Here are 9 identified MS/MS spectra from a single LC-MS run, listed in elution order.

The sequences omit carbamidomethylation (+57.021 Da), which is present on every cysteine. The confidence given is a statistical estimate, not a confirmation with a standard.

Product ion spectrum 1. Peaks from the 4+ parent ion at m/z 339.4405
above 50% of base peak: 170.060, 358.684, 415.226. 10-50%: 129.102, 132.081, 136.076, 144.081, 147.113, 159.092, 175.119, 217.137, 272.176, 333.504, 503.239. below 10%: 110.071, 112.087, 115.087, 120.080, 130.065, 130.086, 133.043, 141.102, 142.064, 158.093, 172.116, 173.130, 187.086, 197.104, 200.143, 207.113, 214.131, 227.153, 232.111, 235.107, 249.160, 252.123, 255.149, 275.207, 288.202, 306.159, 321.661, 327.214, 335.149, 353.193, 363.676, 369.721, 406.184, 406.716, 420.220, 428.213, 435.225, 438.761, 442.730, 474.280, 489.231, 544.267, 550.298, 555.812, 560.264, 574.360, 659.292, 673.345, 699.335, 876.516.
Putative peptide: MIYASSKDAIKK (confidence 90%)
What each peak is: Imm-Y at 136.076 | y1-H2O at 129.102 | a2 at 217.137 | y1 at 147.113 | y1-NH3 at 130.086 | y9++ at 474.280 | y8++ at 438.761 | y2 at 275.207 | y5 at 574.360 | y10++ at 555.812 | y8 at 876.516

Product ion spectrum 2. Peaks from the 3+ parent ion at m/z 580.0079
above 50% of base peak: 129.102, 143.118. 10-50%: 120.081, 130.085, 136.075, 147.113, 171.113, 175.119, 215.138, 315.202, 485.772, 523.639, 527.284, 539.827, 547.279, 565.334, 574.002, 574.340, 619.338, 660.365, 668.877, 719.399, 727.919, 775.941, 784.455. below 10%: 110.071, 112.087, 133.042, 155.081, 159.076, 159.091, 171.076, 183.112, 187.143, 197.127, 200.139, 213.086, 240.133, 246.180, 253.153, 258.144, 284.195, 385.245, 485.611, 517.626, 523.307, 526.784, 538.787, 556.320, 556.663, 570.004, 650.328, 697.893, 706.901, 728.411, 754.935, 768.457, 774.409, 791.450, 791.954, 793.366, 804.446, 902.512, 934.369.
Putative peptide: AVITVQRPGRIPTSSR (confidence 90%)
What each peak is: a2 at 143.118 | y13-NH3++ at 719.399 | y14-NH3++ at 775.941 | y1 at 175.119 | prec-NH3+++ at 574.340 | b2 at 171.113 | prec-H2O+++ at 574.002 | y12-NH3++ at 668.877 | y13++ at 727.919 | y5 at 547.279 | y14++ at 784.455 | y6 at 660.365 | y9++ at 485.772 | y11-NH3++ at 619.338 | b10++ at 539.827 | internal-IT at 215.138 | y14+++ at 523.307 | internal-IT-CO at 187.143 | Imm-R-NH3 at 112.087 | b3 at 284.195 | internal-PG at 155.081 | internal-IT-H2O at 197.127 | y13+++ at 485.611 | b4 at 385.245

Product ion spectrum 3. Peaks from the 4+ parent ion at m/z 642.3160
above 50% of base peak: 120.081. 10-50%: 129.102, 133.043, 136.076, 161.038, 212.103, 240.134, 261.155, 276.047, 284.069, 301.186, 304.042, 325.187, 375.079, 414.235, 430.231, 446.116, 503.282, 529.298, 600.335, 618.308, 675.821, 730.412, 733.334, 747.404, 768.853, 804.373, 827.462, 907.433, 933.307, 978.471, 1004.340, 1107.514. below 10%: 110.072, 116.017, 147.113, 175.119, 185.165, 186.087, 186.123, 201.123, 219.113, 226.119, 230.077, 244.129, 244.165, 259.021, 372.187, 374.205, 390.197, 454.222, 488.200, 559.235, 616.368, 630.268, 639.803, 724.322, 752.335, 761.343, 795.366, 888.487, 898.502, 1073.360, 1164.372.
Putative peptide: EKYGKDATNVGDEGGFAPNILENK (confidence 90%)
What each peak is: Imm-F at 120.081 | y1-H2O at 129.102 | y7 at 827.462 | y7++ at 414.235 | y4 at 503.282 | internal-PNI at 325.187 | y2 at 261.155 | Imm-Y at 136.076 | y6 at 730.412 | b2-H2O at 240.134 | b15++ at 761.343 | y1 at 147.113 | y2-NH3 at 244.129 | y5 at 616.368 | b14-NH3++ at 724.322 | y3 at 390.197 | y3-H2O at 372.187 | b12++ at 639.803 | b15-H2O++ at 752.335 | y8 at 898.502
Further peaks fit a co-eluting peptide: CCAADDKEACFAVEGPK, charge 3, m/z 643.27; its peaks: y2 at 244.165 | y3 at 301.186 | y4 at 430.231 | y5 at 529.298 | y6 at 600.335 | y7 at 747.404 | y8 at 907.433 | y9 at 978.471 | y10 at 1107.514

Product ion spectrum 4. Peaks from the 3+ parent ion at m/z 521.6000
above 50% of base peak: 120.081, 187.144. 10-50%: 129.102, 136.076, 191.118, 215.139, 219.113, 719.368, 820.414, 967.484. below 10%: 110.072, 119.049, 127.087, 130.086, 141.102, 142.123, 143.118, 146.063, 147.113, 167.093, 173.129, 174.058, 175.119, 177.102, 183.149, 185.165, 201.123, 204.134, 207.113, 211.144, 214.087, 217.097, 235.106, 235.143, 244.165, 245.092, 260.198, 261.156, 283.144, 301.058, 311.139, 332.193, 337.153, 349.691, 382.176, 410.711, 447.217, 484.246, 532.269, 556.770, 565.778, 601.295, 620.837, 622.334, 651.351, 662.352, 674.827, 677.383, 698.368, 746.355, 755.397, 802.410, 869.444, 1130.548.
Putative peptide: TIFAYFTGSKDAGGK (confidence 99%)
What each peak is: a2 at 187.144 | Imm-F at 120.081 | Imm-Y at 136.076 | y1-H2O at 129.102 | y9 at 820.414 | internal-FA at 219.113 | y10 at 967.484 | b2 at 215.139 | internal-FA-CO at 191.118 | y8 at 719.368 | y4 at 332.193 | y1 at 147.113 | internal-YF-CO at 283.144 | y10++ at 484.246 | y11++ at 565.778 | internal-AY-CO at 207.113 | internal-FAY at 382.176 | y1-NH3 at 130.086 | y12++ at 601.295 | y13++ at 674.827 | y11 at 1130.548 | y9++ at 410.711 | y2 at 204.134 | internal-AY at 235.106 | y3 at 261.156 | y11-H2O++ at 556.770 | internal-YF at 311.139 | y5 at 447.217 | y7 at 662.352 | y9-H2O at 802.410

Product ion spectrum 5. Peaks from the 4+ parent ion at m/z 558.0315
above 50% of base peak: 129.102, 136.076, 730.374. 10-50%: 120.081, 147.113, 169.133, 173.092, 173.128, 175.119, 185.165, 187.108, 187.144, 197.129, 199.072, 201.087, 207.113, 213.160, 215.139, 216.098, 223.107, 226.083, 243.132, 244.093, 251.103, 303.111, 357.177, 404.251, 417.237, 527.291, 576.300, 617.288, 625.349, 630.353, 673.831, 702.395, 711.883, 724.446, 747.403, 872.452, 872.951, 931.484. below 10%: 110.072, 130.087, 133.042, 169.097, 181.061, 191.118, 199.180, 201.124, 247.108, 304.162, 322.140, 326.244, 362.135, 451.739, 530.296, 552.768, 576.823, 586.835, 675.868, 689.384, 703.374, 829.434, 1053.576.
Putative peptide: NELESYAYSLKNQIGDKEK (confidence 99%)
What each peak is: Imm-Y at 136.076 | y1-H2O at 129.102 | y11++ at 630.353 | y12++ at 711.883 | y5 at 576.300 | a2 at 216.098 | b2 at 244.093 | y13++ at 747.403 | y15++ isotope at 872.951 | b2-H2O at 226.083 | y15++ at 872.452 | y1 at 147.113 | y8 at 931.484 | b3 at 357.177 | y3 at 404.251 | y10++ at 586.835 | internal-SYA at 322.140 | y1-NH3 at 130.087 | y9++ at 530.296 | y12-NH3++ at 703.374 | y6 at 689.384

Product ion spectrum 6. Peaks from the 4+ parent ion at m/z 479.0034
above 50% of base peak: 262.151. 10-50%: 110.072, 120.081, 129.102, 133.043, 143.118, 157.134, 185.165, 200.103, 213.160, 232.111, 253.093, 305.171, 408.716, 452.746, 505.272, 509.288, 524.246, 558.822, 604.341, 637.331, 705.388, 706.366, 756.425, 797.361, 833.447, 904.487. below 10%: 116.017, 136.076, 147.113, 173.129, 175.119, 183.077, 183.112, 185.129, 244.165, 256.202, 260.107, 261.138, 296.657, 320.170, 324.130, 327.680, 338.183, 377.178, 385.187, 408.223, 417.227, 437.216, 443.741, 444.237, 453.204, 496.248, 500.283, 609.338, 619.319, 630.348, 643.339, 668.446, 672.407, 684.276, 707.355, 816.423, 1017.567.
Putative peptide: SLHDALCVLAQTVKDSR (confidence 99%)
What each peak is: y2 at 262.151 | y9++ at 509.288 | Imm-C(cam) at 133.043 | y8++ at 452.746 | b5 at 524.246 | y6 at 705.388 | b6 at 637.331 | internal-CV-CO at 232.111 | y8 at 904.487 | internal-VL-CO at 185.165 | y10++ at 558.822 | internal-VL at 213.160 | y5 at 604.341 | y4 at 505.272 | Imm-H at 110.072 | y7 at 833.447 | b7 at 797.361 | internal-AL-CO at 157.134 | y7-NH3++ at 408.716 | internal-AQ at 200.103 | internal-HD at 253.093 | y7++ at 417.227 | y7-H2O++ at 408.223 | internal-AL at 185.129 | internal-CV at 260.107 | y3 at 377.178 | b4 at 453.204 | y1 at 175.119 | internal-HDA at 324.130 | b3 at 338.183 | b6-H2O at 619.319 | a2 at 173.129 | y8-H2O++ at 443.741 | a6 at 609.338 | a5 at 496.248 | y9 at 1017.567 | internal-LHDA at 437.216 | b2-H2O at 183.112 | y9-H2O++ at 500.283 | y7-NH3 at 816.423 | y8-NH3++ at 444.237 | b3-H2O at 320.170

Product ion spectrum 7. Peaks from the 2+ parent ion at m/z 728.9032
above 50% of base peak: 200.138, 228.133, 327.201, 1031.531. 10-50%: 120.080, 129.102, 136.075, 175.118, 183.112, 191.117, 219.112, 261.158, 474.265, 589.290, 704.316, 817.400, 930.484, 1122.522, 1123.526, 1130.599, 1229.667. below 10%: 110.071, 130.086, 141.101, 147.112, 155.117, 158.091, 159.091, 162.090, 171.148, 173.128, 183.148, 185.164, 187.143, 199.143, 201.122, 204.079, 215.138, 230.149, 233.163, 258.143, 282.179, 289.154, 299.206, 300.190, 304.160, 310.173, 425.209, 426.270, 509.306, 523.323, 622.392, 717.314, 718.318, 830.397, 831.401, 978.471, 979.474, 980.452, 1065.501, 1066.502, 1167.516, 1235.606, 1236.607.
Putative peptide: NIVVTILDDGIER (confidence 99%)
What each peak is: a2 at 200.138 | b2 at 228.133 | b3 at 327.201 | y9 at 1031.531 | y10 at 1130.599 | y11 at 1229.667 | y7 at 817.400 | y4 at 474.265 | y5 at 589.290 | y1 at 175.118 | y6 at 704.316 | y8 at 930.484 | internal-VT-H2O at 183.112 | b5-H2O at 509.306 | internal-VT at 201.122 | internal-VV-CO at 171.148 | internal-VVT-H2O at 282.179 | internal-VV at 199.143 | internal-TI-CO at 187.143 | b4 at 426.270 | internal-VT-CO at 173.128 | internal-TI at 215.138 | internal-VVT at 300.190 | a3 at 299.206 | b6-H2O at 622.392 | y1-NH3 at 158.091 | b3-NH3 at 310.173 | y2 at 304.160

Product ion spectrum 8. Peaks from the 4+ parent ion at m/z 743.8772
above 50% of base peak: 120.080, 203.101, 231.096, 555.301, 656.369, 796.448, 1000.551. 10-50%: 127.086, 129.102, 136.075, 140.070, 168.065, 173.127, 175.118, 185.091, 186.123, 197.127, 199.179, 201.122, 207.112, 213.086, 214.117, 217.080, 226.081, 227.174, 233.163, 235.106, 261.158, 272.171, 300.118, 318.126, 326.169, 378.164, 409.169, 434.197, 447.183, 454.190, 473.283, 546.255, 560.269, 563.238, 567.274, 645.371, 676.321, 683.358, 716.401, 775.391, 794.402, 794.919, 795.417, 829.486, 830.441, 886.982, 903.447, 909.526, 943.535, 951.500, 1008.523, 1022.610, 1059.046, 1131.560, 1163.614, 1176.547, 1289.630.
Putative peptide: TEFLSFMNTELAAFTKNQKDPGVLDR (confidence 90%)
What each peak is: b2 at 231.096 | Imm-F at 120.080 | y6 at 656.369 | a2 at 203.101 | y1 at 175.118 | b3 at 378.164 | y15++ at 830.441 | y19++ at 1059.046 | y16++ at 886.982 | b5-H2O at 560.269 | y14++ isotope at 795.417 | b2-H2O at 213.086 | y14++ at 794.919 | y17++ at 951.500

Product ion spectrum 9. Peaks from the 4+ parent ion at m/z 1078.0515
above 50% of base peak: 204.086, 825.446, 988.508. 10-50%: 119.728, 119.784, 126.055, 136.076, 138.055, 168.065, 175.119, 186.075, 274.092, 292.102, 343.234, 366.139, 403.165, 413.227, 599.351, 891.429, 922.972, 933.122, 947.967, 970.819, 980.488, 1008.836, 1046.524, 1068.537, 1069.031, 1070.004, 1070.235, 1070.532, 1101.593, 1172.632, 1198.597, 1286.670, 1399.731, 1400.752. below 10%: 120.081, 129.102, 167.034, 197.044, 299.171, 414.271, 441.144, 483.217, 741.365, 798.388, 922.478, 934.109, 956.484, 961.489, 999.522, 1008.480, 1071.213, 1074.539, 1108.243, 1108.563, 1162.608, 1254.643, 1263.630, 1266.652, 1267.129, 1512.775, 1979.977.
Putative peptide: DVGRPQPGRENFQNWLKDGTVLCELINALYPEGQAPVK (confidence 90%)
What each peak is: y8 at 825.446 | y9 at 988.508 | y10 at 1101.593 | y12 at 1286.670 | b16++ at 947.967 | y3 at 343.234 | y11 at 1172.632 | b15++ at 891.429 | internal-LCE at 403.165 | b25+++ at 970.819 | b27+++ at 1046.524 | y8++ at 413.227 | b24+++ at 933.122 | Imm-Y at 136.076 | y6 at 599.351 | b14++ at 798.388 | internal-INA at 299.171 | b10-H2O at 1074.539 | y4 at 414.271 | Imm-F at 120.081 | y1-H2O at 129.102 | b22++ at 1254.643 | internal-PEGQA at 483.217 | b13++ at 741.365

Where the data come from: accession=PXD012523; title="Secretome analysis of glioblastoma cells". The sample analysed here came from Homo sapiens. The sample: strain: LN308 glioblastoma cell line; material: conditioned medium (secretome); medium: serum-free DMEM; extract: ethanol-precipitated proteins, tryptic digest. Protein cleavage by trypsin. Fragmentation was carried out by HCD, with Q Exactive as the instrument.